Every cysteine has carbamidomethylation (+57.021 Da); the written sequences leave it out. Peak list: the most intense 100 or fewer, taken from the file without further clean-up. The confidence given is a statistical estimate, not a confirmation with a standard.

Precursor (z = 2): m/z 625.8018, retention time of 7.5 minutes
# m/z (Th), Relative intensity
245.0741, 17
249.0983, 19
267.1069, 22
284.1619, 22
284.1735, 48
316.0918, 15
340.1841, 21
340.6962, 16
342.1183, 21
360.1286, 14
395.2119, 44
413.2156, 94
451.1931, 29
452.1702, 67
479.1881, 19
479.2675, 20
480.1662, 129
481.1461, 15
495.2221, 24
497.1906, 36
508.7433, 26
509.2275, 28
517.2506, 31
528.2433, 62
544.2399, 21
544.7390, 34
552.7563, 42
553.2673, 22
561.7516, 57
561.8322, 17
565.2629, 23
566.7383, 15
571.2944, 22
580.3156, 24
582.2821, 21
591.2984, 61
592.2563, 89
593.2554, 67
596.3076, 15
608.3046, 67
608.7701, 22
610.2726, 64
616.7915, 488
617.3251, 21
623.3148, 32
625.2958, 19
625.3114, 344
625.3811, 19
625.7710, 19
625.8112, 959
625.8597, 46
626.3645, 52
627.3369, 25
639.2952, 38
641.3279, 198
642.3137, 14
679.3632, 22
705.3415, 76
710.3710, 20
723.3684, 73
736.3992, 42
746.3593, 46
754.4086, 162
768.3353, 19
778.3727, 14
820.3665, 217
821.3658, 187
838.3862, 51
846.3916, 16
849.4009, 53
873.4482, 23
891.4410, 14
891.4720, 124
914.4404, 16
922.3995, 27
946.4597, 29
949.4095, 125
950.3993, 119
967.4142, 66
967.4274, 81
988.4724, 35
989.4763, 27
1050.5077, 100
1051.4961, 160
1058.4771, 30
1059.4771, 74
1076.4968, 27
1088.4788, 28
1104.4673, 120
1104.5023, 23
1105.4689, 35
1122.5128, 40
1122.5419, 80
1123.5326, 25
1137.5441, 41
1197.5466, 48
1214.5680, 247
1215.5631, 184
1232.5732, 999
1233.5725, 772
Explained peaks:
y2 +HK	284.1735
y3 +E	413.2156
y4 +D	528.2433
y5 +L	641.3279
y6 +L	754.4086
y7 +H	891.4720
y8 +C	1051.4961
y9 +A	1122.5419
b3 +QAC	360.1286
b4 +H	497.1906
b5 +L	610.2726
b6 +L	723.3684
b7 +D	838.3862
b8 +E	967.4274
b9 +H	1104.5023
b9²⁺	552.7563
y3-H2O	395.2119
y5-H2O	623.3148
y6-H2O	736.3992
y7-H2O	873.4482
y8-H2O²⁺	517.2506
y9-NH3²⁺	553.2673
b3-H2O	342.1183
b4-H2O	479.1881
b4-NH3	480.1662
b5-H2O	592.2563
b6-H2O	705.3415
b7-H2O	820.3665
b8-H2O	949.4095
b8-NH3	950.3993
b9-NH3²⁺	544.2399
a5	582.2821
a9	1076.4968
p-H2O²⁺	616.7915
int LDEH	495.2221
b5-H2O M+1	593.2554
b7-H2O M+1	821.3658
Matches:
- QACHLLDEHK, probability 0.99
Modified residues: only the fixed ones
Monoisotopic mass: 1249.5874 Da
Error: +1.4 ppm
Cleavages seen: 9 of 9
Measured neutral mass: 1249.589 Da

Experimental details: The sample was sourced from Adineta vaga. The sample: material: whole animal soluble protein extract. Proteins were digested with trypsin. Instrument: timsTOF Pro.